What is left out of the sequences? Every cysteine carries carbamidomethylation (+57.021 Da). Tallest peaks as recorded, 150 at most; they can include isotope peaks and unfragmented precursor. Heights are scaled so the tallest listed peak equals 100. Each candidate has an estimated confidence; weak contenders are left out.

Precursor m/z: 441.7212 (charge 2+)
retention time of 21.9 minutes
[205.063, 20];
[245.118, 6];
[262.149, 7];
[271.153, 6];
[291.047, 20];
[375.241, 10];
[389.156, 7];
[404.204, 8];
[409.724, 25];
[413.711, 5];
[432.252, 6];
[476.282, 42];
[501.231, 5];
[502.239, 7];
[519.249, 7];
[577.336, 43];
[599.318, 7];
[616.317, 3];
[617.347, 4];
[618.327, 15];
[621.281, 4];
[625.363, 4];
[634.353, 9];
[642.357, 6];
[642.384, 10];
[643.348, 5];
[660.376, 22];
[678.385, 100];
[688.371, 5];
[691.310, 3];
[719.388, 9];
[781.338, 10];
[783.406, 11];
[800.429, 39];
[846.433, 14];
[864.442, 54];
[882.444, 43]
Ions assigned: 262.149 y2 +SR, 375.241 y3 +L, 476.282 y4 +T, 577.336 y5 +T, 678.385 y6 +T, 205.063 b2 +GM(ox), 621.281 b6, 660.376 y6-H2O, 404.204 y7-H2O 2+, 389.156 b4-H2O, 409.724 p-CH4SO 2+
Putative peptide: GM(ox)TTTLSR (confidence 0.99)
Formula: C34H63N11O14S; Bond coverage: 5 of 7; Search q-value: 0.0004; Precursor neutral mass: 881.428 Da

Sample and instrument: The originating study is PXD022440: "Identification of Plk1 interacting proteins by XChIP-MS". The sample comes from Xenopus laevis. The peptides result from digestion with trypsin. What were the spectra measured on? TripleTOF 4600.